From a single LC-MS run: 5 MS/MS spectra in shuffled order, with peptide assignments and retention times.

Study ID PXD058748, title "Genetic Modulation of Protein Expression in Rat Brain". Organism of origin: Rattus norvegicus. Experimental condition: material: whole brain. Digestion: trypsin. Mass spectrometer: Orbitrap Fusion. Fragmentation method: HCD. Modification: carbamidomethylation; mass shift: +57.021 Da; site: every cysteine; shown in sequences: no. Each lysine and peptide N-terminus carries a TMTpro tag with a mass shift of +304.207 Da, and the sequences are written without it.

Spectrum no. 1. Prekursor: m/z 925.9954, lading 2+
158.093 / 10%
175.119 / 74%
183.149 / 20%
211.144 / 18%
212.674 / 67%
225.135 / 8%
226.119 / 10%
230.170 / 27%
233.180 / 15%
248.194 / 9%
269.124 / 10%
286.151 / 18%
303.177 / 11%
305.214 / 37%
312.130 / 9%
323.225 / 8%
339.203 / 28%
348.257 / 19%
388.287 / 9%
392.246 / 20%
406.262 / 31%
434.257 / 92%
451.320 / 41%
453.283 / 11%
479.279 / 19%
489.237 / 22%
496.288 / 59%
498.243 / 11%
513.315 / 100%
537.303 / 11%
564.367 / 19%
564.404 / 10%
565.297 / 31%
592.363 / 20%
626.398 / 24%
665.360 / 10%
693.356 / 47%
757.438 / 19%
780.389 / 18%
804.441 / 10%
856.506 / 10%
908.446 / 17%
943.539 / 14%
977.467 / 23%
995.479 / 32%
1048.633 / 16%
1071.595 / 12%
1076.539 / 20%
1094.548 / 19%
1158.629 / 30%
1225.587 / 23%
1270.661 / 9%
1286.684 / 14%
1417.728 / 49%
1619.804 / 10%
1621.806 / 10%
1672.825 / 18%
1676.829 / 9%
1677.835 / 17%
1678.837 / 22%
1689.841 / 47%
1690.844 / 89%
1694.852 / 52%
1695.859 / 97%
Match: EMQSQSVMLPLQR [0.99]
What each peak is:
158.093 / 10% (y1-NH3+)
175.119 / 74% (y1+)
183.149 / 20% (LP-CO internal)
211.144 / 18% (LP internal)
212.674 / 67% (?)
225.135 / 8% (?)
226.119 / 10% (?)
230.170 / 27% (?)
233.180 / 15% (?)
248.194 / 9% (?)
269.124 / 10% (?)
286.151 / 18% (y2-NH3+)
303.177 / 11% (y2+)
305.214 / 37% (cleaved tag)
312.130 / 9% (?)
323.225 / 8% (?)
339.203 / 28% (PLQ internal)
348.257 / 19% (?)
388.287 / 9% (?)
392.246 / 20% (?)
406.262 / 31% (a1+)
434.257 / 92% (b1+)
451.320 / 41% (?)
453.283 / 11% (?)
479.279 / 19% (?)
489.237 / 22% (?)
496.288 / 59% (y4-NH3+)
498.243 / 11% (?)
513.315 / 100% (y4+)
537.303 / 11% (a2+)
564.367 / 19% (?)
564.404 / 10% (?)
565.297 / 31% (b2+)
592.363 / 20% (?)
626.398 / 24% (y5+)
665.360 / 10% (a3+)
693.356 / 47% (b3+)
757.438 / 19% (y6+)
780.389 / 18% (b4+)
804.441 / 10% (?)
856.506 / 10% (y7+)
908.446 / 17% (b5+)
943.539 / 14% (y8+)
977.467 / 23% (b6-H2O+)
995.479 / 32% (b6+)
1048.633 / 16% (?)
1071.595 / 12% (y9+)
1076.539 / 20% (b7-H2O+)
1094.548 / 19% (b7+)
1158.629 / 30% (y10+)
1225.587 / 23% (b8+)
1270.661 / 9% (?)
1286.684 / 14% (y11+)
1417.728 / 49% (y12+)
1619.804 / 10% (?)
1621.806 / 10% (?)
1672.825 / 18% (?)
1676.829 / 9% (?)
1677.835 / 17% (?)
1678.837 / 22% (?)
1689.841 / 47% (?)
1690.844 / 89% (?)
1694.852 / 52% (?)
1695.859 / 97% (?)
Recorded at 53.9 min

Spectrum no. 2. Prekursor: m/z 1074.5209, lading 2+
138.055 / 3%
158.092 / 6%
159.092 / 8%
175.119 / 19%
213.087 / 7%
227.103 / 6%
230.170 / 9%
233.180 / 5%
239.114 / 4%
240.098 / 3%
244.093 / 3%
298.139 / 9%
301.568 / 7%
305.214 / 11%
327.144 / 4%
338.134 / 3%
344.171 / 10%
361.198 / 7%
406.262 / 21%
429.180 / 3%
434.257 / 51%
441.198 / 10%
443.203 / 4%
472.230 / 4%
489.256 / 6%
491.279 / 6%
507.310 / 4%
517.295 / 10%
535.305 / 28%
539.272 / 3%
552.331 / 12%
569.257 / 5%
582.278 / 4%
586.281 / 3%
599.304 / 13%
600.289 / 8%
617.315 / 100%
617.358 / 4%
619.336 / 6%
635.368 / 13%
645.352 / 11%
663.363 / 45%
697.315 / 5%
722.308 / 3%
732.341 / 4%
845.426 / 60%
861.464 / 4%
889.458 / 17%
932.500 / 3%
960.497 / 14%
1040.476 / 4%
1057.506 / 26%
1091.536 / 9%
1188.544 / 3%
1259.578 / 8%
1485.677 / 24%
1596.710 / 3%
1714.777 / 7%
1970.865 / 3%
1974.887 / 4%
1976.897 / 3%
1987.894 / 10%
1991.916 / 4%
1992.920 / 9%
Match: ETQPEAMPDLDQQWR [0.99]
What each peak is:
138.055 / 3% (?)
158.092 / 6% (y1-NH3+)
159.092 / 8% (Imm-W)
175.119 / 19% (y1+)
213.087 / 7% (PD internal)
227.103 / 6% (PE internal)
230.170 / 9% (?)
233.180 / 5% (?)
239.114 / 4% (?)
240.098 / 3% (?)
244.093 / 3% (DQ internal)
298.139 / 9% (PEA internal)
301.568 / 7% (?)
305.214 / 11% (cleaved tag)
327.144 / 4% (?)
338.134 / 3% (?)
344.171 / 10% (y2-NH3+)
361.198 / 7% (y2+)
406.262 / 21% (a1+)
429.180 / 3% (PEAM internal)
434.257 / 51% (b1+)
441.198 / 10% (PDLD internal)
443.203 / 4% (QQW internal)
472.230 / 4% (y3-NH3+)
489.256 / 6% (y3+)
491.279 / 6% (?)
507.310 / 4% (a2+)
517.295 / 10% (b2-H2O+)
535.305 / 28% (b2+)
539.272 / 3% (?)
552.331 / 12% (?)
569.257 / 5% (PDLDQ internal)
582.278 / 4% (?)
586.281 / 3% (?)
599.304 / 13% (y4-H2O+)
600.289 / 8% (y4-NH3+)
617.315 / 100% (y4+)
617.358 / 4% (?)
619.336 / 6% (?)
635.368 / 13% (a3+)
645.352 / 11% (b3-H2O+)
663.363 / 45% (b3+)
697.315 / 5% (PDLDQQ internal)
722.308 / 3% (?)
732.341 / 4% (y5+)
845.426 / 60% (y6+)
861.464 / 4% (a5+)
889.458 / 17% (b5+)
932.500 / 3% (a6+)
960.497 / 14% (b6+)
1040.476 / 4% (y8-NH3+)
1057.506 / 26% (y8+)
1091.536 / 9% (b7+)
1188.544 / 3% (y9+)
1259.578 / 8% (y10+)
1485.677 / 24% (y12+)
1596.710 / 3% (y13-NH3+)
1714.777 / 7% (y14+)
1970.865 / 3% (?)
1974.887 / 4% (?)
1976.897 / 3% (?)
1987.894 / 10% (?)
1991.916 / 4% (?)
1992.920 / 9% (?)
Recorded at 52.1 min

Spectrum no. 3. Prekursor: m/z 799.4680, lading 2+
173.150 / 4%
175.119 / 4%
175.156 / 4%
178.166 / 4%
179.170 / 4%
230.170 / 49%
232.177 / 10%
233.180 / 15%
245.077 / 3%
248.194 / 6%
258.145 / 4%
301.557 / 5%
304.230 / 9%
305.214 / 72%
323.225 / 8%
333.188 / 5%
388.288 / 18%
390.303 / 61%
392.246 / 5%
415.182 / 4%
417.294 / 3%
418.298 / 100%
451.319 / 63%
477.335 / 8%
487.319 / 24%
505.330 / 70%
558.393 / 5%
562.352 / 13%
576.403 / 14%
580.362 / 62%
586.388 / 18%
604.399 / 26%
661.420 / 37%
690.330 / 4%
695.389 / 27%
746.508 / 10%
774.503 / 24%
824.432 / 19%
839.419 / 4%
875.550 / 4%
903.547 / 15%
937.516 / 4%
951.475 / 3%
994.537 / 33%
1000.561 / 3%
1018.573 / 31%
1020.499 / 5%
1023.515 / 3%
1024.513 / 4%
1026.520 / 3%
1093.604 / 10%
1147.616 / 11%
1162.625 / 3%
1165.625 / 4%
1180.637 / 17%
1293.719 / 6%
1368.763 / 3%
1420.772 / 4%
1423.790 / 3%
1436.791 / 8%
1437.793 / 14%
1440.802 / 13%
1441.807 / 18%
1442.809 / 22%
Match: LSVGLEDEK [0.99]
What each peak is:
173.150 / 4% (?)
175.119 / 4% (?)
175.156 / 4% (?)
178.166 / 4% (?)
179.170 / 4% (?)
230.170 / 49% (?)
232.177 / 10% (?)
233.180 / 15% (?)
245.077 / 3% (ED internal)
248.194 / 6% (?)
258.145 / 4% (?)
301.557 / 5% (?)
304.230 / 9% (?)
305.214 / 72% (cleaved tag)
323.225 / 8% (?)
333.188 / 5% (?)
388.288 / 18% (?)
390.303 / 61% (a1+)
392.246 / 5% (?)
415.182 / 4% (GLED internal)
417.294 / 3% (?)
418.298 / 100% (b1+)
451.319 / 63% (y1+)
477.335 / 8% (a2+)
487.319 / 24% (b2-H2O+)
505.330 / 70% (b2+)
558.393 / 5% (?)
562.352 / 13% (y2-H2O+)
576.403 / 14% (a3+)
580.362 / 62% (y2+)
586.388 / 18% (b3-H2O+)
604.399 / 26% (b3+)
661.420 / 37% (b4+)
690.330 / 4% (?)
695.389 / 27% (y3+)
746.508 / 10% (a5+)
774.503 / 24% (b5+)
824.432 / 19% (y4+)
839.419 / 4% (?)
875.550 / 4% (a6+)
903.547 / 15% (b6+)
937.516 / 4% (y5+)
951.475 / 3% (?)
994.537 / 33% (y6+)
1000.561 / 3% (b7-H2O+)
1018.573 / 31% (b7+)
1020.499 / 5% (?)
1023.515 / 3% (?)
1024.513 / 4% (?)
1026.520 / 3% (?)
1093.604 / 10% (y7+)
1147.616 / 11% (b8+)
1162.625 / 3% (y8-H2O+)
1165.625 / 4% (?)
1180.637 / 17% (y8+)
1293.719 / 6% (?)
1368.763 / 3% (?)
1420.772 / 4% (?)
1423.790 / 3% (?)
1436.791 / 8% (?)
1437.793 / 14% (?)
1440.802 / 13% (?)
1441.807 / 18% (?)
1442.809 / 22% (?)
Recorded at 50.7 min

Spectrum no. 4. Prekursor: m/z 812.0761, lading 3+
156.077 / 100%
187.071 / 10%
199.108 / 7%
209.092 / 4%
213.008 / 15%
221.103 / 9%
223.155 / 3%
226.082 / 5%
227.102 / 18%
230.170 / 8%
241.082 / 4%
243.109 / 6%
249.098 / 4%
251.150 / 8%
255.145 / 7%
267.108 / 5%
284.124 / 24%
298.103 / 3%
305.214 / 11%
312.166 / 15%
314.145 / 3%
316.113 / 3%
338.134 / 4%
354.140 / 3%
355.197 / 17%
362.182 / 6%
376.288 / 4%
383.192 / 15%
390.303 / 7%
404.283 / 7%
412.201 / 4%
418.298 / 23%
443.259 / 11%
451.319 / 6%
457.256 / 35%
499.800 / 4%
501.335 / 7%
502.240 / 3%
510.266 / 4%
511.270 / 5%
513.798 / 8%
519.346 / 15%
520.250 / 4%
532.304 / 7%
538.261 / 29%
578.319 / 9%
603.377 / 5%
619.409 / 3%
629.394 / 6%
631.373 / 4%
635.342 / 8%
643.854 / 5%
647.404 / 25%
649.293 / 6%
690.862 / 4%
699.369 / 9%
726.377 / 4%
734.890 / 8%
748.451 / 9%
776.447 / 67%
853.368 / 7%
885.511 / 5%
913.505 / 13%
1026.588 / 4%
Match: LTQEHLENQALGEEPEGVH [0.99]
What each peak is:
156.077 / 100% (y1+)
187.071 / 10% (GE internal)
199.108 / 7% (EP-CO internal)
209.092 / 4% (EP-H2O internal)
213.008 / 15% (?)
221.103 / 9% (?)
223.155 / 3% (HL-CO internal)
226.082 / 5% (?)
227.102 / 18% (EP internal)
230.170 / 8% (?)
241.082 / 4% (?)
243.109 / 6% (NQ internal)
249.098 / 4% (EH-H2O internal)
251.150 / 8% (HL internal)
255.145 / 7% (y2+)
267.108 / 5% (EH internal)
284.124 / 24% (PEG internal)
298.103 / 3% (GEE-H2O internal)
305.214 / 11% (cleaved tag)
312.166 / 15% (y3+)
314.145 / 3% (NQA internal)
316.113 / 3% (GEE internal)
338.134 / 4% (?)
354.140 / 3% (?)
355.197 / 17% (?)
362.182 / 6% (?)
376.288 / 4% (?)
383.192 / 15% (PEGV internal)
390.303 / 7% (a1+)
404.283 / 7% (?)
412.201 / 4% (?)
418.298 / 23% (b1+)
443.259 / 11% (?)
451.319 / 6% (?)
457.256 / 35% (b5++)
499.800 / 4% (?)
501.335 / 7% (b2-H2O+)
502.240 / 3% (?)
510.266 / 4% (?)
511.270 / 5% (?)
513.798 / 8% (b6++)
519.346 / 15% (b2+)
520.250 / 4% (y5-H2O+)
532.304 / 7% (?)
538.261 / 29% (y5+)
578.319 / 9% (b7++)
603.377 / 5% (?)
619.409 / 3% (a3+)
629.394 / 6% (b3-H2O+)
631.373 / 4% (?)
635.342 / 8% (b8++)
643.854 / 5% (?)
647.404 / 25% (b3+)
649.293 / 6% (y6-H2O+)
690.862 / 4% (b9-NH3++)
699.369 / 9% (b9++)
726.377 / 4% (b10-NH3++)
734.890 / 8% (b10++)
748.451 / 9% (a4+)
776.447 / 67% (b4+)
853.368 / 7% (y8+)
885.511 / 5% (a5+)
913.505 / 13% (b5+)
1026.588 / 4% (b6+)
Recorded at 41.5 min

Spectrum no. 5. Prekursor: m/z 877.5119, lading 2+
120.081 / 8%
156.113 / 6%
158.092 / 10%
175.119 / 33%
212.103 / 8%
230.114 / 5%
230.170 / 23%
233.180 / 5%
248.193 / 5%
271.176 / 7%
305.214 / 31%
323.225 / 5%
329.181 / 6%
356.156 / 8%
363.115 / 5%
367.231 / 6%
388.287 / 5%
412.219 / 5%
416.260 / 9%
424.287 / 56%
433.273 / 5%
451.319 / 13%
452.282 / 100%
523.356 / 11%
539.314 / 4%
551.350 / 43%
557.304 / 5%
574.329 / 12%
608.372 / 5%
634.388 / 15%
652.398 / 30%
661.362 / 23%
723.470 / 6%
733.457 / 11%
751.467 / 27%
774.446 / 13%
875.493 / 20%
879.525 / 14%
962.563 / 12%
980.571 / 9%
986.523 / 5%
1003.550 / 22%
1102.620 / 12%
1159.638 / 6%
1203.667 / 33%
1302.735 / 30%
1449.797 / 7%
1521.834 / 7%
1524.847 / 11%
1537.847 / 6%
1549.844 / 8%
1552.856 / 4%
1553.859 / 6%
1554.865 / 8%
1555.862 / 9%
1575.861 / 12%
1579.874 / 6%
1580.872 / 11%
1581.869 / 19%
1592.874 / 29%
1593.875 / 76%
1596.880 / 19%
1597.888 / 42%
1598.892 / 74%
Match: FVTVQTISGTGALR [0.99]
What each peak is:
120.081 / 8% (Imm-F)
156.113 / 6% (?)
158.092 / 10% (y1-NH3+)
175.119 / 33% (y1+)
212.103 / 8% (QT-H2O internal)
230.114 / 5% (QT internal)
230.170 / 23% (?)
233.180 / 5% (?)
248.193 / 5% (?)
271.176 / 7% (y2-NH3+)
305.214 / 31% (cleaved tag)
323.225 / 5% (?)
329.181 / 6% (TVQ internal)
356.156 / 8% (?)
363.115 / 5% (?)
367.231 / 6% (?)
388.287 / 5% (?)
412.219 / 5% (?)
416.260 / 9% (y4+)
424.287 / 56% (a1+)
433.273 / 5% (?)
451.319 / 13% (?)
452.282 / 100% (b1+)
523.356 / 11% (a2+)
539.314 / 4% (?)
551.350 / 43% (b2+)
557.304 / 5% (y6-NH3+)
574.329 / 12% (y6+)
608.372 / 5% (?)
634.388 / 15% (b3-H2O+)
652.398 / 30% (b3+)
661.362 / 23% (y7+)
723.470 / 6% (a4+)
733.457 / 11% (b4-H2O+)
751.467 / 27% (b4+)
774.446 / 13% (y8+)
875.493 / 20% (y9+)
879.525 / 14% (b5+)
962.563 / 12% (b6-H2O+)
980.571 / 9% (b6+)
986.523 / 5% (y10-NH3+)
1003.550 / 22% (y10+)
1102.620 / 12% (y11+)
1159.638 / 6% (?)
1203.667 / 33% (y12+)
1302.735 / 30% (y13+)
1449.797 / 7% (b12-NH3+)
1521.834 / 7% (?)
1524.847 / 11% (?)
1537.847 / 6% (?)
1549.844 / 8% (?)
1552.856 / 4% (?)
1553.859 / 6% (?)
1554.865 / 8% (?)
1555.862 / 9% (?)
1575.861 / 12% (?)
1579.874 / 6% (?)
1580.872 / 11% (?)
1581.869 / 19% (?)
1592.874 / 29% (?)
1593.875 / 76% (?)
1596.880 / 19% (?)
1597.888 / 42% (?)
1598.892 / 74% (?)
Recorded at 63.5 min